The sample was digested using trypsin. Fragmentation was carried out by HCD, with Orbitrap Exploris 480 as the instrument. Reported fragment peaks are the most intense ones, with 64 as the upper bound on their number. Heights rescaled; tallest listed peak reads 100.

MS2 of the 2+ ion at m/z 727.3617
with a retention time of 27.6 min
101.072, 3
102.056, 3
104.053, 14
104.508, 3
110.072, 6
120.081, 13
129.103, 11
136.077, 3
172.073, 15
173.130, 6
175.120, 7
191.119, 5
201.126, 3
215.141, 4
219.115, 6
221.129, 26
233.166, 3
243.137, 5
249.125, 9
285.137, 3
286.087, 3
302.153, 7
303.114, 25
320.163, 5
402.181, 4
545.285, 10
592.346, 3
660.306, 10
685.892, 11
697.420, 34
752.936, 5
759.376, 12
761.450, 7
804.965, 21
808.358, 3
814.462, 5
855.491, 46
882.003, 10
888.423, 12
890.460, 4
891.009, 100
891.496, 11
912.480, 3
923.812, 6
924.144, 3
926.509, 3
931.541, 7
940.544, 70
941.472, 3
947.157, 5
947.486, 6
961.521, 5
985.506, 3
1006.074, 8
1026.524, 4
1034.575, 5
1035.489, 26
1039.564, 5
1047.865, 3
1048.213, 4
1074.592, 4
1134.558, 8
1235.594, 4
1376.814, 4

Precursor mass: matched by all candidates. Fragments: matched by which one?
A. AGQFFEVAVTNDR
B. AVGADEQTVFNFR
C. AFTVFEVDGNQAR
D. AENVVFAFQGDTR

The answer is C.

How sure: confident, 99%
Peak identities:
ion	m/z
y9+	1035.489
immonium F	120.081
y7+	759.376
y8+	888.423
y6+	660.306
y5+	545.285
y10+	1134.558
y1+	175.120
b3-H2O+	302.153
b2+	219.115
b3+	320.163
a2+	191.119
y11+	1235.594
immonium Q	101.072
immonium E	102.056